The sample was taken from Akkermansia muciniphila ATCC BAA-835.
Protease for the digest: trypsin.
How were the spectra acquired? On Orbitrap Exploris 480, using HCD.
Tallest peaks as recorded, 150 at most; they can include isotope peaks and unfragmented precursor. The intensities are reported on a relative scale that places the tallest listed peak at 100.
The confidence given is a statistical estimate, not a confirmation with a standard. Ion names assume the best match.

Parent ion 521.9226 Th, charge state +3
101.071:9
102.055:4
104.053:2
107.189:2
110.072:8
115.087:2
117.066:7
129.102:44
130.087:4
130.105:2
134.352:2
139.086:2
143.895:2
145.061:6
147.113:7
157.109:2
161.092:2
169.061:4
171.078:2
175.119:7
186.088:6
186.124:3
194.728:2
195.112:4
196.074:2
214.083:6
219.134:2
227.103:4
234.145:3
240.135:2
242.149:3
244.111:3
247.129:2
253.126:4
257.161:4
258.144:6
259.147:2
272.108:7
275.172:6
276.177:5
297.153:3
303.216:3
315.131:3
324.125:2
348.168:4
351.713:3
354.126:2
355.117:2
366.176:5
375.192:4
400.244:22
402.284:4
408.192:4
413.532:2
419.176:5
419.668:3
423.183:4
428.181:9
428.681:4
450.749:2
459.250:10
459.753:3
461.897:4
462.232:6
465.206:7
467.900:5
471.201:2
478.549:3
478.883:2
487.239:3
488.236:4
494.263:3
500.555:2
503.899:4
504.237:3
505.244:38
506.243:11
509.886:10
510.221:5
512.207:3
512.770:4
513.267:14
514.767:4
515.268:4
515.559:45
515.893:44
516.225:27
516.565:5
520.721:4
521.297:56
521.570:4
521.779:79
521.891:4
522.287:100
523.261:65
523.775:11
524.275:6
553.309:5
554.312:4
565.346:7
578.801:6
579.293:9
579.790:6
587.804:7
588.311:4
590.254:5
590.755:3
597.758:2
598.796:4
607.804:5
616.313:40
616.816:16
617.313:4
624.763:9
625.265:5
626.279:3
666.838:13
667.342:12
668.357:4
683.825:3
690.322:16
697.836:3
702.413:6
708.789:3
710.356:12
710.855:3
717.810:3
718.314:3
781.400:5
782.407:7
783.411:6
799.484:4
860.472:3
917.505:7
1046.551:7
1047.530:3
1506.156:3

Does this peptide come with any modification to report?
No, none to report.

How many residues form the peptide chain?
15 residues in total.

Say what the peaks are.
175.119  y1
303.216  y2
402.284  y3
565.346  y4
702.413  y5
860.472  y7
917.505  y8
459.250  y8^2
1046.551  y9
523.775  y9^2
587.804  y10^2
616.313  y11^2
666.838  y12^2
710.356  y13^2
145.061  b2
157.109  y1-H2O
514.767  y9-H2O^2
578.801  y10-H2O^2
579.293  y10-NH3^2
607.804  y11-NH3^2
214.083  b3-H2O
315.131  b4-H2O
117.066  a2
101.071  immonium Q
102.055  immonium E
110.072  immonium H
459.753  y8^2 isotope
515.268  y9-H2O^2 isotope
524.275  y9^2 isotope
579.790  y10-NH3^2 isotope
588.311  y10^2 isotope
616.816  y11^2 isotope
617.313  y11^2 2nd isotope
667.342  y12^2 isotope
710.855  y13^2 isotope

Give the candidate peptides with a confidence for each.
GSSTGQEGGTHYVKR - 0.99